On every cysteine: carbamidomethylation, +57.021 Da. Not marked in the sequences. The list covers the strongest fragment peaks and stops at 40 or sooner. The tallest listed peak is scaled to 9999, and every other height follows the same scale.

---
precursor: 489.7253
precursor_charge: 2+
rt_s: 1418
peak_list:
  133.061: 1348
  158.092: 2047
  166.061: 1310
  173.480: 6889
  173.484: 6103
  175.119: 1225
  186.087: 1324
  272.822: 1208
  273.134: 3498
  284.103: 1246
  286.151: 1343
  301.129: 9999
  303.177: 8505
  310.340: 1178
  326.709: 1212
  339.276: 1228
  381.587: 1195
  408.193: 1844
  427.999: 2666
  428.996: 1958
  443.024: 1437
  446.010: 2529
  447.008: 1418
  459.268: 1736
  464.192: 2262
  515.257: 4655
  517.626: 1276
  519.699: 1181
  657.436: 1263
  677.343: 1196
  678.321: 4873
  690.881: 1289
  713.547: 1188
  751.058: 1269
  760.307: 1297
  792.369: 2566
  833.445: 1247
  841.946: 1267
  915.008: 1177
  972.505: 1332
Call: YHYPDQR
P(correct): 99%
Lower-ranked matches: none in contention
Mods: none; Elemental formula: C44H59N13O13; Mass error: +0.5 ppm; Explained intensity: 43%; Organism: Chlamydomonas reinhardtii; Measured neutral mass: 977.436 Da
Labelled peaks: 158.092 y1-NH3, 175.119 y1, 273.134 a2, 286.151 y2-NH3, 301.129 b2, 303.177 y2, 408.193 y6++, 464.192 b3, 515.257 y4, 678.321 y5

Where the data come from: The sample originates from Chlamydomonas reinhardtii. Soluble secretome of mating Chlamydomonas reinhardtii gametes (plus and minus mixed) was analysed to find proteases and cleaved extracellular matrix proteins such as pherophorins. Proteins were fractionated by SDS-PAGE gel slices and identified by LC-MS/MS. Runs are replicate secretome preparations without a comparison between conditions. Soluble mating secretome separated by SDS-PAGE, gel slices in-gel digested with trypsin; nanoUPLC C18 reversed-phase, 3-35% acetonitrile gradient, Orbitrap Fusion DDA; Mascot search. Conditions of this sample: material: soluble secretome of mating gametes; extract: SDS-PAGE gel slice, tryptic digest. The proteins had been digested by trypsin. Mass spectrometer Orbitrap Fusion, fragmentation HCD.